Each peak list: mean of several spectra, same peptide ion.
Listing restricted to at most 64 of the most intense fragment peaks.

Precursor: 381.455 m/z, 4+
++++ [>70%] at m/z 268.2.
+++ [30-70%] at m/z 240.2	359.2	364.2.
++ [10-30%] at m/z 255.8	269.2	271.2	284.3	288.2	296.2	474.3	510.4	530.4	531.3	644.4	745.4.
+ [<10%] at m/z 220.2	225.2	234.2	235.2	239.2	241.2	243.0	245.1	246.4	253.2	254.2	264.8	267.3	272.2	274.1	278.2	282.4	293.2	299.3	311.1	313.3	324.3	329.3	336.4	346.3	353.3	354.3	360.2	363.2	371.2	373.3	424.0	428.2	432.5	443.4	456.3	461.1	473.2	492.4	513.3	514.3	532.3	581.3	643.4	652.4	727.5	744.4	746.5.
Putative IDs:
1. GGAIVTVASDAAHTPR (confidence 0.90)
Mods: none; Formula: C64H107N21O22; Calculated mass: 1521.7900 Da; Backbone bonds with an ion: 5 of 15; Protein's organism: Escherichia coli; Order not shown by the fragments: G1-I4, V5-D10, T14-R16
Labelled peaks:
mz,ion
373.3,y3
510.4,y4
255.8,y4++
581.3,y5
652.4,y6
299.3,b4
492.4,y4-H2O
271.2,a4

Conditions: The sample derives from Escherichia coli. The method of fragmentation was HCD. The fragment scans are low resolution (about ±0.5 m/z).